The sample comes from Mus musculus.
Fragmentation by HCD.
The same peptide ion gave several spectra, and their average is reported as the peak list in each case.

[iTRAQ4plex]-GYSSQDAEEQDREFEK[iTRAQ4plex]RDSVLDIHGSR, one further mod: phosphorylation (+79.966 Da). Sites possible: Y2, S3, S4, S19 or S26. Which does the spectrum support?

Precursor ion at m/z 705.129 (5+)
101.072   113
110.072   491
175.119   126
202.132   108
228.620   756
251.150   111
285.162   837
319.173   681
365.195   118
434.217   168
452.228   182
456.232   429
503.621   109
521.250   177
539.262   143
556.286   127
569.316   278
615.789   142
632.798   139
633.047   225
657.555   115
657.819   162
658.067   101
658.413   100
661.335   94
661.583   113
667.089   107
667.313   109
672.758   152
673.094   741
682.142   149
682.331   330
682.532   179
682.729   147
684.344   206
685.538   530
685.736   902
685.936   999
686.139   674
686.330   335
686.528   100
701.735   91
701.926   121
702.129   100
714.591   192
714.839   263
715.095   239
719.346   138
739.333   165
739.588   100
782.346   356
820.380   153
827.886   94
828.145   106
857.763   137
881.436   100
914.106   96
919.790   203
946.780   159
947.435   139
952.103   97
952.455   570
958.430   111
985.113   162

There is a fit between y4^2 at 228.620, y5^2 at 285.162 and y3 at 319.173 and S19, and none between y4^2 at 228.620, y5^2 at 285.162 and y3 at 319.173 and S26. b4 at 539.262, b6 at 782.346 and y22^3 at 952.455 can be matched with the modification on S19, but not with it on S4. The modification must be on S19, not on S3, to fit b3 at 452.228, b6 at 782.346 and y22^3 at 952.455. It is on S19, making the peptide [iTRAQ4plex]-GYSSQDAEEQDREFEK[iTRAQ4plex]RDS[Phospho]VLDIHGSR.

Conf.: 98%
Peak identities:
101.072 → imm Q
110.072 → imm H
175.119 → y1
202.132 → b1
228.620 → y4^2
251.150 → int(IH)
285.162 → y5^2
319.173 → y3
365.195 → b2
434.217 → b3-18
452.228 → b3
456.232 → y4
521.250 → b4-18
539.262 → b4
569.316 → y5
667.313 → b5
684.344 → y6
685.538 → parent-98^5
685.736 → parent-98^5 M+1
685.936 → parent-98^5 M+2
686.139 → parent-98^5 M+3
782.346 → b6
914.106 → y21^3
952.455 → y22^3
985.113 → b22^3